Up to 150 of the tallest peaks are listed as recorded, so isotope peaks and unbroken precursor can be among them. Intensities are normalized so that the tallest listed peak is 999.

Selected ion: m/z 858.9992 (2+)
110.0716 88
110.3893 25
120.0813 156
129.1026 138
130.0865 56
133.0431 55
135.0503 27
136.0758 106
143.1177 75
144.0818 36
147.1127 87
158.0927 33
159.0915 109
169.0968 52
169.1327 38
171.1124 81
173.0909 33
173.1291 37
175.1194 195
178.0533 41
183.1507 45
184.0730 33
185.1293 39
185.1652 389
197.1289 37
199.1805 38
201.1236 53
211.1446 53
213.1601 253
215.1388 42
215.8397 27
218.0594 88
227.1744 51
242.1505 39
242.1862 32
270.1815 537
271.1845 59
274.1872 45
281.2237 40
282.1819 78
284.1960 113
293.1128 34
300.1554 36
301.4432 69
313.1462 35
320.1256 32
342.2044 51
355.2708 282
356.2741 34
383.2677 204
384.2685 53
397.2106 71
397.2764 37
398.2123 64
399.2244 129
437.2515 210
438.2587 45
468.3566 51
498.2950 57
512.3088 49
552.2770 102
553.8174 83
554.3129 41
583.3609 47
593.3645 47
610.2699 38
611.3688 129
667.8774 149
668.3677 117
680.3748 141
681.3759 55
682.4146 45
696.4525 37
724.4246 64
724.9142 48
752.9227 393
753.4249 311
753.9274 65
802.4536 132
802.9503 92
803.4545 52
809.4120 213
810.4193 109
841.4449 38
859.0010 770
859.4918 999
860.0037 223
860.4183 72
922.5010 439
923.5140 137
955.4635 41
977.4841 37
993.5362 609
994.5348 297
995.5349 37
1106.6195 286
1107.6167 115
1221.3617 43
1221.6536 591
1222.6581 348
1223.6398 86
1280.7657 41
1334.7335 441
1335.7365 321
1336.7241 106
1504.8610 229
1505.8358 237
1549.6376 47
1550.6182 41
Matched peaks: 175.1194 y1 +R, 274.1872 y2 +V, 437.2515 y3 +Y, 552.2770 y4 +D, 680.3748 y5 +K, 809.4120 y6 +E, 922.5010 y7 +L, 993.5362 y8 +A, 1106.6195 y9 +L, 553.8174 y9^2, 1221.6536 y10 +D, 1334.7335 y11 +L, 667.8774 y11^2, 724.4246 y12^2 +L, 1504.8610 y13 +G, 752.9227 y13^2, 802.4536 y14^2 +V, 213.1601 b2 +LV, 270.1815 b3 +G, 383.2677 b4 +L, 611.3688 b6 +LD, 583.3609 b11^2, 1280.7657 b12 +D, 158.0927 y1-17, 593.3645 b6-18, 185.1652 a2, 242.1862 a3, 355.2708 a4, 859.0010 prec^2, 143.1177 GL-28 internal, 171.1124 GL internal, 185.1293 LA internal, 199.1805 LL-28 internal, 227.1744 LL internal, 284.1960 GLL internal, 300.1554 DLA internal, 342.2044 LLD internal, 399.2244 GLLD internal, 136.0758 immonium Y, 271.1845 b3 M+1, 356.2741 a4 M+1, 384.2685 b4 M+1, 438.2587 y3 M+1, 681.3759 y5 M+1, 753.4249 y13^2 M+1, 753.9274 y13^2 M+2, 802.9503 y14^2 M+1, 803.4545 y14^2 M+2, 810.4193 y6 M+1, 994.5348 y8 M+1, 995.5349 y8 M+2, 1107.6167 y9 M+1, 1222.6581 y10 M+1, 1335.7365 y11 M+1
Candidates, best first:
* LVGLLDLALEKDYVR, 0.99
Modified residues: none
Calculated mass: 1715.9822 Da
Intensity explained: 69%
Bonds covered: 14 of 14
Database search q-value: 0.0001
Protein match: Alpha-amylase (amy2a, Q6P5J0)
Taxon: Danio rerio

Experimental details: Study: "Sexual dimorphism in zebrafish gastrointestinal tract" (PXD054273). Origin (species): Danio rerio. Label-free proteomics of the zebrafish gastrointestinal tract to identify proteins underlying sexual dimorphism in digestion, absorption and drug metabolism. Sample details: material: gastrointestinal tract. The protease used was trypsin. The spectra come from Q Exactive HF, and fragmentation was by HCD.